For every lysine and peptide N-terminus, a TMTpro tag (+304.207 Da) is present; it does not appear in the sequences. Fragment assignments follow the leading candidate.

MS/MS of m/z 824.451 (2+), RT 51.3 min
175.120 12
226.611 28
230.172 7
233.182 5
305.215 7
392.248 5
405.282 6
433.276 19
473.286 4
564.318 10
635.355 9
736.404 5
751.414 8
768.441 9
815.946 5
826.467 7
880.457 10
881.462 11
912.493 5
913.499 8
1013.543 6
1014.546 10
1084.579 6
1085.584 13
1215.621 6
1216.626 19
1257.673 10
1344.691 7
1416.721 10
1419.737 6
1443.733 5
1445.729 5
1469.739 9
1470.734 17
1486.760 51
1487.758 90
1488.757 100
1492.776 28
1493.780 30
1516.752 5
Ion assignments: b(1) 433.276 | y(1) 175.120 | b(6) 880.457 | b(2) 564.318 | y(8) 768.441 | b(3) 635.355 | y(8)-NH3 751.414 | tag ion 305.215 | y(12) 1084.579 | y(13) 1215.621 | y(11) 1013.543 | a(1) 405.282 | b(4) 736.404 | y(10) 912.493 | y(5) 473.286
Putative IDs:
1. QMATSGPPTAGGLR (prob. 99%)
Mods: only the fixed ones
Molecular formula: C63[13C]7H119N19[15N]2O22S
Theoretical neutral mass: 1646.8735 Da
Explained intensity: 20%
Bonds covered: 7 of 13
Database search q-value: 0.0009
From protein: Small VCP/p97-interacting protein (Svip, Q3UZP4)
Order not fixed by the main ion series: S5-G6, P7-T9, A10-L13

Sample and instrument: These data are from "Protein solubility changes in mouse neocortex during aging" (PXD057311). The sample was taken from Mus musculus. The sample: run type: fraction series; material: neocortex; fraction: basic pH fraction 64. The protein sample was treated with trypsin for digestion. Fragmentation by HCD; spectra measured on Orbitrap Exploris 480.